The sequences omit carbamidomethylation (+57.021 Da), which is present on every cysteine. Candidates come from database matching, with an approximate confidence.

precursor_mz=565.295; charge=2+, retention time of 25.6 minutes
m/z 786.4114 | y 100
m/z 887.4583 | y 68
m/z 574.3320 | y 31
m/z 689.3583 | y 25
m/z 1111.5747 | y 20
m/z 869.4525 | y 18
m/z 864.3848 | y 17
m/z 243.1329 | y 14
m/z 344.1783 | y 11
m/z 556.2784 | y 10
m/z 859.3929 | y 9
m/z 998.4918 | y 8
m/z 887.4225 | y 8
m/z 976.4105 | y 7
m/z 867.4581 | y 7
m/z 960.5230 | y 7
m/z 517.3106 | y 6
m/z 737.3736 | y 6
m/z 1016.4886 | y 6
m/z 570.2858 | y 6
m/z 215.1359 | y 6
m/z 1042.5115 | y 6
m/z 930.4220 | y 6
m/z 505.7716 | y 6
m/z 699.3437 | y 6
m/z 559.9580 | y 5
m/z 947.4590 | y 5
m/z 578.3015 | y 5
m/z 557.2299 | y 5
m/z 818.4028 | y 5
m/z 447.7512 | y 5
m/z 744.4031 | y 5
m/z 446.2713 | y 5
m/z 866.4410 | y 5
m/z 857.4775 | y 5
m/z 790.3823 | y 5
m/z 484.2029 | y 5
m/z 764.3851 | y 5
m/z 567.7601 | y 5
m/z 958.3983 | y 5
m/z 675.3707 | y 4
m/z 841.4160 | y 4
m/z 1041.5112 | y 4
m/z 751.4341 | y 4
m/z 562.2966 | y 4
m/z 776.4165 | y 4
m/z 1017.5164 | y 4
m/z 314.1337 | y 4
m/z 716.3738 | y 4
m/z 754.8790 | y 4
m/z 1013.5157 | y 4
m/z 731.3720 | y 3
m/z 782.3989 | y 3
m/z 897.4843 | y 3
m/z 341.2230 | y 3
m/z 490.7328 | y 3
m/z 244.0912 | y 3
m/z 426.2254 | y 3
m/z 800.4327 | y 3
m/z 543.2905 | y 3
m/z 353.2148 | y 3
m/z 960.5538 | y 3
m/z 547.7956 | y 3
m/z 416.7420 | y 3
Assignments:
446.2713 y4
517.3106 y5
574.3320 y6
689.3583 y7
786.4114 y8
887.4583 y9
1016.4886 y10
243.1329 b2
344.1783 b3
869.4525 y9-H2O
998.4918 y10-H2O
215.1359 a2
244.0912 int. DGA
314.1337 int. TPD
Peptide candidates: {"IETPDGASLAR": 0.99}
Molecular formula: C47H80N14O18 | Calculated monoisotopic mass: 1128.5775 Da | Explained intensity: 53% | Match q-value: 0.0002 | Neutral mass: 1128.575 Da

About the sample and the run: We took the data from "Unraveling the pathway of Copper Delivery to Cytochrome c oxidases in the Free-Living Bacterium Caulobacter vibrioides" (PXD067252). Sampled organism(s): Caulobacter vibrioides NA1000. Conditions of this sample: strain: NA1000; material: whole cells. Digested with trypsin. Analysis was carried out on timsTOF Pro.